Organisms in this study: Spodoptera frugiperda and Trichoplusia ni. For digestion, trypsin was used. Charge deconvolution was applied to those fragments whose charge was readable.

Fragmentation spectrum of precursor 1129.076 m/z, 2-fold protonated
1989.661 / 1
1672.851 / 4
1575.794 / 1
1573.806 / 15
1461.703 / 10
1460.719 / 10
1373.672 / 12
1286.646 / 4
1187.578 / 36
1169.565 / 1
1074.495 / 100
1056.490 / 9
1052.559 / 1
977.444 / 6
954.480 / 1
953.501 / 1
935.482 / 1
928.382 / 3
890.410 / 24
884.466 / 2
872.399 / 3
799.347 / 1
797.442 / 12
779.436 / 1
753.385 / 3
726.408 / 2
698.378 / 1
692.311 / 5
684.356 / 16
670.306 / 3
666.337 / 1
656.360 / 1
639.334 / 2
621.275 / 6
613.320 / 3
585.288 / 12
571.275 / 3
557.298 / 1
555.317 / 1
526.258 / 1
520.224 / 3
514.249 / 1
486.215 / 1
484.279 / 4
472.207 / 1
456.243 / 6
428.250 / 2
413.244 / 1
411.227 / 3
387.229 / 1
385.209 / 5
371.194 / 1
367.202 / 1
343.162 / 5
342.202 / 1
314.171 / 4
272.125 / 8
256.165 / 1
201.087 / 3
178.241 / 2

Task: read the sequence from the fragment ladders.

Taking the precursor at m/z 1129.076 with its charge of 2+, we get a neutral mass of 2256.137 Da.

y series, C-terminal end first, starting from the mass of water plus a proton (19.018):
y(n) 520.224: +501.206 = a stretch that the mass alone does not identify
y(n) 621.275: +101.051 = T
y(n) 692.311: +71.036 = A
y(n) 890.410: +198.099 = a gap, perhaps P + T
y(n) 977.444: +87.034 = S
y(n) 1074.495: +97.051 = P
y(n) 1187.578: +113.083 = L/I
y(n) 1286.646: +99.068 = V
y(n) 1373.672: +87.026 = S
y(n) 1460.719: +87.047 = S
y(n) 1573.806: +113.087 = L/I
Step from the final y ion to the whole peptide (MH+): 683.34 = a stretch that the mass alone does not identify

The b-ion series, read from the N-terminus, with a start of 1.007 (one proton):
b2 201.087: +200.080 = a gap, perhaps A + E
b3 272.125: +71.038 = A
b4 343.162: +71.037 = A
b5 456.243: +113.081 = L/I
b6 585.288: +129.045 = E
b7 684.356: +99.068 = V
b8 797.442: +113.086 = L/I
b9 884.466: +87.024 = S

These steps get as far as [200.080 Da]AALEVLSSVLPS[198.099 Da]AT[501.206 Da], leaving the gaps open. Read L as L or I.

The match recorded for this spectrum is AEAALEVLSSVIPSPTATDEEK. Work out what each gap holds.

The gap of 200.080 is AE, calculated 200.080.
The gap of 198.099 is PT, calculated 198.100.
The gap of 501.206 is DEEK, calculated 501.207.
Peptide mass: 2256.137 Da (calculated).

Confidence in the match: 99%
Annotated peaks: [(201.09, "b2"), (256.17, "AAL internal"), (272.13, "b3"), (314.17, "ALE internal"), (342.20, "LEV internal"), (343.16, "b4"), (371.19, "PTAT internal"), (385.21, "EAAL internal"), (428.25, "a5"), (456.24, "b5"), (520.22, "y4"), (585.29, "b6"), (621.28, "y5"), (656.36, "a7"), (684.36, "b7"), (692.31, "y6"), (779.44, "b8-H2O"), (797.44, "b8"), (872.40, "y8-H2O"), (884.47, "b9"), (890.41, "y8"), (953.50, "b10-H2O"), (977.44, "y9"), (1052.56, "b11-H2O"), (1056.49, "y10-H2O"), (1074.50, "y10"), (1169.57, "y11-H2O"), (1187.58, "y11"), (1286.65, "y12"), (1373.67, "y13"), (1460.72, "y14"), (1573.81, "y15"), (1672.85, "y16")]